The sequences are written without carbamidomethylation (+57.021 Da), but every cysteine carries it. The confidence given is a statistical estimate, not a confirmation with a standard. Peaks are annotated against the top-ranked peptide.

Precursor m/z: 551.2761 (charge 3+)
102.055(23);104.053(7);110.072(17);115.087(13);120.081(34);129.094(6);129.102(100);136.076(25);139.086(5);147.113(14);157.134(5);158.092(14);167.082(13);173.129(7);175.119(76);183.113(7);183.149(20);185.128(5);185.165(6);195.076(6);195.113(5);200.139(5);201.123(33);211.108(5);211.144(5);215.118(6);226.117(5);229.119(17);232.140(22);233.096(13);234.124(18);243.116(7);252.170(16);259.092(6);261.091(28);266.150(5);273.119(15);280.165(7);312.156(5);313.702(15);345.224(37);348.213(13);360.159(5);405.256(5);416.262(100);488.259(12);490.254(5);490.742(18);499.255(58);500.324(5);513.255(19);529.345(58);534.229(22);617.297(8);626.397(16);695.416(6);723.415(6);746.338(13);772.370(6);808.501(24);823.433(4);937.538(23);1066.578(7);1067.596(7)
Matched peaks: {"y1": 175.119, "y2": 232.140, "y3": 345.224, "y4": 416.262, "y5": 529.345, "y6": 626.397, "y6 2+": 313.702, "b5": 617.297, "b6": 746.338, "y1-NH3": 158.092, "y7-H3PO4": 695.416, "y7-H3PO4 2+": 348.213, "y8-H3PO4": 808.501, "y9-H3PO4": 937.538, "b2-NH3": 243.116, "b9-H3PO4 2+": 513.255, "internal LA-CO": 157.134, "internal PL-CO": 183.149, "internal LA": 185.128, "internal EV-CO": 201.123, "internal EV-H2O": 211.108, "internal PL": 211.144, "internal EV": 229.119, "internal ME-CO": 233.096, "internal EE": 259.092, "internal ME": 261.091, "internal MEV": 360.159, "E immonium": 102.055, "M immonium": 104.053}
Peptide: KMEVEELS(ph)PLALGR
Posterior probability: 99%
Runners-up: -
PTMs: phosphorylation on S8 | Formula: C68H119N18O25PS | Calculated mass: 1650.8052 Da | Intensity explained: 56% | Protein: M-phase inducer phosphatase 2 (CDC25B, P30305) | Residues: 242-255 | Precursor neutral mass: 1650.806 Da | Residues the ladder does not order: K1-E5, L7-S8

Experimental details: The sample was taken from Homo sapiens. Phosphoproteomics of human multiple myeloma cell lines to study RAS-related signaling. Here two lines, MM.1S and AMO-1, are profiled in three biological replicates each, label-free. Experimental condition: health: multiple myeloma; strain: AMO-1; extract: phosphopeptide enrichment (Fe3+-IMAC). Protein cleavage by trypsin. Setup: Q Exactive Plus, HCD.